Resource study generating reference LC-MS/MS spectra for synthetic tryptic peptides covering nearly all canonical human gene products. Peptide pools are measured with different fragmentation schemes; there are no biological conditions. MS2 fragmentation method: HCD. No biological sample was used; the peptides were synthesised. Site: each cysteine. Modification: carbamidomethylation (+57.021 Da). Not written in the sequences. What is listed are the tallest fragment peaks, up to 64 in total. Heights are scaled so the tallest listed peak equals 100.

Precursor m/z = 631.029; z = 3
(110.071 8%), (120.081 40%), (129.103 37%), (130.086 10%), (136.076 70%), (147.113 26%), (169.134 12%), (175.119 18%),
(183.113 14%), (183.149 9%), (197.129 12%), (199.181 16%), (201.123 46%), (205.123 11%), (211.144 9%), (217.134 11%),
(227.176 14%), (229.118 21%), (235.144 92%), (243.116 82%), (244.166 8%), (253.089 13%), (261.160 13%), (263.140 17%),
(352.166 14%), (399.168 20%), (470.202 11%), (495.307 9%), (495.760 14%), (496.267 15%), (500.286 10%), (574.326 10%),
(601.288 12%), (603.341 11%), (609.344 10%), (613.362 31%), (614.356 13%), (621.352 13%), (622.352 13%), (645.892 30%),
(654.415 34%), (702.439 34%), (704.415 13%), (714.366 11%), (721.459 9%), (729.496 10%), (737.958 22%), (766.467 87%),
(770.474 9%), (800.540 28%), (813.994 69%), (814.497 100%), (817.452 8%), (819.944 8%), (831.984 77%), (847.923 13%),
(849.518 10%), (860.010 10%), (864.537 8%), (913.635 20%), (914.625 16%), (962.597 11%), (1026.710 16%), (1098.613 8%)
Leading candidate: EVMGALTQVIQKIFSVK, high
Calculated mass: 1890.0649 Da | Share of listed intensity explained: 33% | Backbone bonds with an ion: 9 of 16 | Precursor neutral mass: 1890.065 Da | Residues whose order the peaks leave open: E1-V2, T7-V9, K12-V16
Labelled peaks:
  120.081 imm. F
  129.103 y1-H2O
  130.086 y1-NH3
  147.113 y1
  201.123 a2
  229.118 b2
  399.168 b4-H2O
  470.202 b5-H2O
  645.892 y11^2
  702.439 y12^2
  721.459 y6
  737.958 y13^2
  766.467 y14^2
  831.984 y15^2
  849.518 y7
  962.597 y8